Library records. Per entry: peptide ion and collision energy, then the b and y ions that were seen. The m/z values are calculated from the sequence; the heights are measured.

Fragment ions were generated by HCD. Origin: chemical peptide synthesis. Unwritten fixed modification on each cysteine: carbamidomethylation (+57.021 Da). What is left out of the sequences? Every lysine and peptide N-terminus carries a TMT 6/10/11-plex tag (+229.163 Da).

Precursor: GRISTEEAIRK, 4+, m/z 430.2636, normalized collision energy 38
222.150=294 (b2++)
266.692=35 (y2++)
278.692=35 (b3++)
287.192=59 (b1)
322.208=35 (b4++)
323.234=24 (y3++)
358.753=376 (y4++)
372.732=82 (b5++)
376.276=564 (y1)
437.253=470 (b6++)
443.293=24 (b2)
448.260=141 (b10+++)
501.775=999 (b7++)
537.293=635 (b8++)
538.319=400 (y7++)
556.377=24 (b3)
581.835=482 (y8++)
593.835=118 (b9++)
638.377=118 (y9++)
1002.542=35 (b7)
1073.579=35 (b8)

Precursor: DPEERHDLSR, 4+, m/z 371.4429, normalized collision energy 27
175.119=80 (y1)
261.812=40 (y6+++)
262.151=230 (y2)
304.826=210 (y7+++)
314.164=50 (y5++)
345.197=999 (b1)
370.179=90 (b7+++)
375.235=180 (y3)
380.191=929 (y9+++)
392.215=100 (y6++)
428.722=100 (b5++)
442.250=130 (b2)
456.736=400 (y7++)
490.262=120 (y4)
497.251=80 (b6++)
521.257=340 (y8++)
554.765=120 (b7++)
571.292=100 (b3)
627.321=20 (y5)

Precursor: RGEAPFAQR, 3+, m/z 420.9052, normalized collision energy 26
175.119=999 (y1)
193.639=70 (b1++)
222.150=110 (b2++)
286.671=959 (b3++)
303.178=110 (y2)
309.672=879 (y5++)
322.190=659 (b4++)
370.716=310 (b5++)
374.215=340 (y3)
444.250=789 (b6++)
479.769=849 (b7++)
521.283=639 (y4)
543.798=719 (b8++)
572.335=80 (b3)
618.336=979 (y5)
643.372=90 (b4)
689.373=330 (y6)
875.437=80 (y8)
887.494=70 (b6)
958.531=80 (b7)

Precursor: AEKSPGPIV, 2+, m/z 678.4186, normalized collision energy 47
231.170=260 (y2)
301.207=579 (b1)
328.223=230 (y3)
385.245=90 (y4)
430.250=799 (b2)
437.774=829 (b4++)
482.297=200 (y5)
486.300=70 (b5++)
514.811=999 (b6++)
563.337=50 (b7++)
569.329=50 (y6)
619.879=20 (b8++)
787.508=100 (b3)
874.540=100 (b4)
926.587=10 (y7)
1028.614=50 (b6)
1055.630=40 (y8)

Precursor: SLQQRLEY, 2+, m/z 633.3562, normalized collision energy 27
182.081=50 (y1)
311.124=30 (y2)
317.202=80 (b1)
421.756=340 (b5++)
430.286=100 (b2)
478.298=170 (b6++)
542.819=999 (b7++)
558.345=140 (b3)
686.403=90 (b4)
708.367=40 (y5)
836.426=50 (y6)
949.510=70 (y7)

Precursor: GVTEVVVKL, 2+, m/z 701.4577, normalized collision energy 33
287.192=110 (b1)
386.260=360 (b2)
487.308=130 (b3)
489.360=380 (y2)
588.428=280 (y3)
616.350=340 (b4)
635.910=999 (b8++)
687.497=310 (y4)
715.419=290 (b5)
786.565=230 (y5)
814.487=320 (b6)
913.556=230 (b7)
915.608=130 (y6)
1016.655=330 (y7)
1115.724=80 (y8)

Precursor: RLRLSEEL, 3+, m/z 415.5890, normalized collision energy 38
132.102=999 (y1)
193.639=147 (b1++)
328.232=279 (b3++)
384.774=103 (b4++)
386.271=103 (b1)
428.290=279 (b5++)
492.811=984 (b6++)
499.355=44 (b2)
557.333=338 (b7++)
746.404=29 (y6)